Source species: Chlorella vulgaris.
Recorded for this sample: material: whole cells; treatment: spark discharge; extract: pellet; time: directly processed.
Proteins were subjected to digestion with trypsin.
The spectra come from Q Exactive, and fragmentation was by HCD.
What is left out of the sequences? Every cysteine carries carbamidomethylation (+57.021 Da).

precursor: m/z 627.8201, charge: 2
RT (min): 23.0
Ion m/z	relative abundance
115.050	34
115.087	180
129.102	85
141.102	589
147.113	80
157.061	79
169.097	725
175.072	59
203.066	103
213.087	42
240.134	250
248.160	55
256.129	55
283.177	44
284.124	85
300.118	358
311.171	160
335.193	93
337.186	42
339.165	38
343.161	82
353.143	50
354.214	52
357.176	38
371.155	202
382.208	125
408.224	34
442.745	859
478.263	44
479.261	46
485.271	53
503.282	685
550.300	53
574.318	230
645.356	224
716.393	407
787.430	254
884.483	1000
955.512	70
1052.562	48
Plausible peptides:
- SDPAPAAAAPASTK (firm, 99%)
Mods: none
Chemical formula: C53H87N15O20
Calculated mass: 1253.6252 Da
Mass error: +0.4 ppm
Matched intensity: 94%
Bonds covered: 11 of 13
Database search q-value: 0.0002
Protein match: isoamylase (D9Q98_001187, A0A9D4TZE6)
Protein positions: 131-144
Protein's organism: Chlorella vulgaris
Precursor neutral mass: 1253.626 Da
Peak annotations: 147.113: y1; 248.160: y2; 335.193: y3; 503.282: y5; 574.318: y6; 645.356: y7; 716.393: y8; 787.430: y9; 884.483: y10; 442.745: y10++; 955.512: y11; 478.263: y11++; 1052.562: y12; 203.066: b2; 300.118: b3; 371.155: b4; 129.102: y1-H2O; 485.271: y5-H2O; 353.143: b4-H2O; 175.072: a2; 343.161: a4; 141.102: PA-CO internal; 169.097: PA internal; 213.087: DP internal; 240.134: APA internal; 256.129: PAS internal; 284.124: DPA internal; 311.171: APAA internal; 337.186: PAPA internal; 357.176: PAST internal; 382.208: PAAAA internal; 408.224: PAPAA internal; 479.261: PAPAAA internal